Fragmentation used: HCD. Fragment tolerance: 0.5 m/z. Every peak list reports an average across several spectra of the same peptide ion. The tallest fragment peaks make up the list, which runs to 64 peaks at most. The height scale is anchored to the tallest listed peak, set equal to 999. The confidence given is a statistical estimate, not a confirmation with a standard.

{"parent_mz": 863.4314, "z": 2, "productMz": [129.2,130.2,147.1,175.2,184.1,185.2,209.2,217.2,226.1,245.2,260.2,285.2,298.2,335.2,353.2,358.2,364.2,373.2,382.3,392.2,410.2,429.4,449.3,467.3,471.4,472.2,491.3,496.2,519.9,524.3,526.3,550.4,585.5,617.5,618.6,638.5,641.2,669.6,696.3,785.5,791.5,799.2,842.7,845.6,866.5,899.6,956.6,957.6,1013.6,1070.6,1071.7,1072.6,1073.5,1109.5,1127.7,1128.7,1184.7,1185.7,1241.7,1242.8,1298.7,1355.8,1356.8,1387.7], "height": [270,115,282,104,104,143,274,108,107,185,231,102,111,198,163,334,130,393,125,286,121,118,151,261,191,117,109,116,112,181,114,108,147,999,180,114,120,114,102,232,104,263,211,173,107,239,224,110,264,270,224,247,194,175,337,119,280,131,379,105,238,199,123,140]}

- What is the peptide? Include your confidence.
  EPGSGGGGGGGGGGPAPFLLK (prob. 0.99)

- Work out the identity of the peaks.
  y5 at 617.5, y3 at 373.2, y15 at 1241.7, y13 at 1127.7, y1 at 147.1, y14 at 1184.7, b2-H2O at 209.2, y12 at 1070.6, y1-H2O at 129.2, y11 at 1013.6, y20^2+ at 799.2, b6-H2O at 467.3, y9 at 899.6, y16 at 1298.7, y7 at 785.5, y2 at 260.2, y10 at 956.6, y12 isotope at 1071.7, y8 at 842.7, y17 at 1355.8, b7-H2O at 524.3, y5 isotope at 618.6, b16 at 1109.5, b4-H2O at 353.2, y14 isotope at 1185.7, y17 isotope at 1356.8, b5-H2O at 410.2, y13 isotope at 1128.7, y10 isotope at 957.6, y15 isotope at 1242.8

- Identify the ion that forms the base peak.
  The peak at m/z 617.5 is the ion y5, which here means the last 5 residues (PFLLK), charge 1+.

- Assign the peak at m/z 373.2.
  m/z: 373.2 | Ion: y3 | Description: the last 3 residues (LLK), charge 1+